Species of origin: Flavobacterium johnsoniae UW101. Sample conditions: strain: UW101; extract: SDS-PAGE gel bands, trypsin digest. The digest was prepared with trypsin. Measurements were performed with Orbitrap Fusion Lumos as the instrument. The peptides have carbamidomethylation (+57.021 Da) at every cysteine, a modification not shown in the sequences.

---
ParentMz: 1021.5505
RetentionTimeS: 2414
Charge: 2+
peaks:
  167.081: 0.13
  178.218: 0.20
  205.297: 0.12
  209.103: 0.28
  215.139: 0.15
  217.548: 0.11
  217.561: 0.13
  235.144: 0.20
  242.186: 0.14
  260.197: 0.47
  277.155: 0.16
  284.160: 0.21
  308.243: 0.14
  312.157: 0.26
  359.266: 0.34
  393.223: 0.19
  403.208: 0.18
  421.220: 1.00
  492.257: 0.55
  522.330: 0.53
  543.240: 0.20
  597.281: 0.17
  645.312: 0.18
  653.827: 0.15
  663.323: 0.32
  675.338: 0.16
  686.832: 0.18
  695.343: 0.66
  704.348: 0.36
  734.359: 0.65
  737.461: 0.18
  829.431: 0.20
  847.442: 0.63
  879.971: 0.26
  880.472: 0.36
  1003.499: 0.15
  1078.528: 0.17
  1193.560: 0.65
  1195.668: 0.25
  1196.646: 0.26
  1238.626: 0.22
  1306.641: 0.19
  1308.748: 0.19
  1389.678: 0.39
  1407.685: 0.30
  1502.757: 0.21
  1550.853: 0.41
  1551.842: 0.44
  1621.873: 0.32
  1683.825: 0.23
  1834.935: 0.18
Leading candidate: [+42.0106]-AAVHAGNALGSSDLTLYVLK (prob. 40%)
Peaks accounted for:
167.081 b2-H2O
209.103 internal HA
215.139 internal LT
242.186 y2-H2O
260.197 y2
277.155 internal LY
284.160 b3
359.266 y3
393.223 a4
403.208 b4-H2O
421.220 b4
492.257 b5
522.330 y4
597.281 b13++
645.312 b7-H2O
653.827 b14++
663.323 b7
695.343 b15-H2O++
704.348 b15++
734.359 b8
829.431 b9-H2O
847.442 b9
879.971 y17++
880.472 y17++ iso1
1078.528 b12
1193.560 b13
1195.668 y11
1306.641 b14
1308.748 y12
1389.678 b15-H2O
1407.685 b15
1502.757 b16-H2O
1550.853 y15
1621.873 y16
1683.825 b17